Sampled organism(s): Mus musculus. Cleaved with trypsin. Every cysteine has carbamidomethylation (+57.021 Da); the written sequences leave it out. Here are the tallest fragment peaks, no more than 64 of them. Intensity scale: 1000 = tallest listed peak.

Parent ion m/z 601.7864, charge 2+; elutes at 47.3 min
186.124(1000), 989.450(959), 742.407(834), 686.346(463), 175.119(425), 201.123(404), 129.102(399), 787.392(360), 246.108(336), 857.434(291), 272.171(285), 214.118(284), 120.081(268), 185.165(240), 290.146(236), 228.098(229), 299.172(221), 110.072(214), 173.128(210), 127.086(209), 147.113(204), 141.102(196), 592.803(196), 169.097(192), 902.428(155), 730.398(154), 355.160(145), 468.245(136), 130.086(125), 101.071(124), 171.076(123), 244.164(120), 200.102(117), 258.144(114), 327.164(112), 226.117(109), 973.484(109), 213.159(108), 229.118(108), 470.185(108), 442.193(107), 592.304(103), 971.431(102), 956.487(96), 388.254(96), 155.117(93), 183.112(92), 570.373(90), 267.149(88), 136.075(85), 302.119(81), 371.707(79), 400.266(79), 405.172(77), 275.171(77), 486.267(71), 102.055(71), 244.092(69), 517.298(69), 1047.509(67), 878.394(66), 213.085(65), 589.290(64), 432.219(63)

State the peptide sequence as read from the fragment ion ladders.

The precursor m/z of 601.7864 at charge 2+ translates to a neutral mass of 1201.558 Da.

y ladder, starting at 19.018 for water plus a proton, read from the C-terminus:
y1 175.119: +156.101 = R
y2 290.146: +115.027 = D
y3 405.172: +115.026 = D
y5 589.290: +184.118 = a gap that may be A + L/I (this step gives no order)
y6 686.346: +97.056 = P
y7 787.392: +101.046 = T
y8 902.428: +115.036 = D
y9 989.450: +87.022 = S
Taking the last y ion from MH+ leaves 213.12 = a gap that may be G + R, or N + V (this step gives no order)

Combined: <gap 213.12>SDTP<gap 184.118>DDR. These steps give only the mass of each gap.

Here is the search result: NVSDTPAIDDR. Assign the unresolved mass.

- NV: calculated 213.111, observed 213.12
- AI: calculated 184.121, observed 184.118
The peptide's calculated mass is 1201.557 Da.

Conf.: 99%
Annotation:
175.119,y1
186.124,a2
214.118,b2
290.146,y2
405.172,y3
589.290,y5
686.346,y6
787.392,y7
902.428,y8
971.431,y9-H2O
989.450,y9